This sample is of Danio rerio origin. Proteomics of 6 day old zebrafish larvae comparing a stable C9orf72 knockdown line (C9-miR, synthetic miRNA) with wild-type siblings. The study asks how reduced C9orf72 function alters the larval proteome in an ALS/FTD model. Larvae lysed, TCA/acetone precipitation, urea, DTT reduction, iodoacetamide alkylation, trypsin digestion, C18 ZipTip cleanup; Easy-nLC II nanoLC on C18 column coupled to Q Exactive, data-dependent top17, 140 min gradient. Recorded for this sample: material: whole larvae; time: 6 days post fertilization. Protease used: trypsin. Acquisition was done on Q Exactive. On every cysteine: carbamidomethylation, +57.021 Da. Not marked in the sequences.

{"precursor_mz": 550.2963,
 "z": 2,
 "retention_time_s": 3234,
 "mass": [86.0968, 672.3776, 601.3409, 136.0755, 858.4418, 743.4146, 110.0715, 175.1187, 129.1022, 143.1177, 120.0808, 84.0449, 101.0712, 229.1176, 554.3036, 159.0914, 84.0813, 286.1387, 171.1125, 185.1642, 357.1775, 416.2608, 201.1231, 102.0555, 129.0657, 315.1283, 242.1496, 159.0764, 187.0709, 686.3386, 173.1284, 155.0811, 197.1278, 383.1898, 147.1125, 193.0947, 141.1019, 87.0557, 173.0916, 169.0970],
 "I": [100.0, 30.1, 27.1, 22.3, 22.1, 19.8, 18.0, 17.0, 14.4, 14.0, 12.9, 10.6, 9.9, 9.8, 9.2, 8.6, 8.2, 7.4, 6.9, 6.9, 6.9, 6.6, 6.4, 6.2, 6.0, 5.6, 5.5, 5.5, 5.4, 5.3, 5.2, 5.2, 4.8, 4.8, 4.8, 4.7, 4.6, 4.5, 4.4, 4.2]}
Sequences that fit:
* AGLDAAGQGALR, probability 0.99
Mods: none | Elemental formula: C45H78N16O16 | Theoretical neutral mass: 1098.5782 Da | Precursor error: -0.1 ppm | Cleavages seen: 7 of 11 | From protein: Myoglobin (mb, Q6VN46) | Residues: 115-126 | Precursor neutral mass: 1098.578 Da | Order taken from the database: A1-G2, G7-Q8, G9-L11
Interpreted peaks: 84.0449 (imm. Q-NH3) | 86.0968 (imm. L/I) | 101.0712 (a(2)) | 129.0657 (b(2)) | 143.1177 (int. GL-CO) | 159.0764 (int. DA-CO) | 171.1125 (int. GL) | 175.1187 (y(1)) | 187.0709 (int. DA) | 201.1231 (int. LD-CO) | 229.1176 (int. LD) | 242.1496 (b(3)) | 286.1387 (int. GLD) | 315.1283 (int. DAAG) | 357.1775 (b(4)) | 416.2608 (y(4)) | 601.3409 (y(6)) | 672.3776 (y(7)) | 743.4146 (y(8)) | 858.4418 (y(9))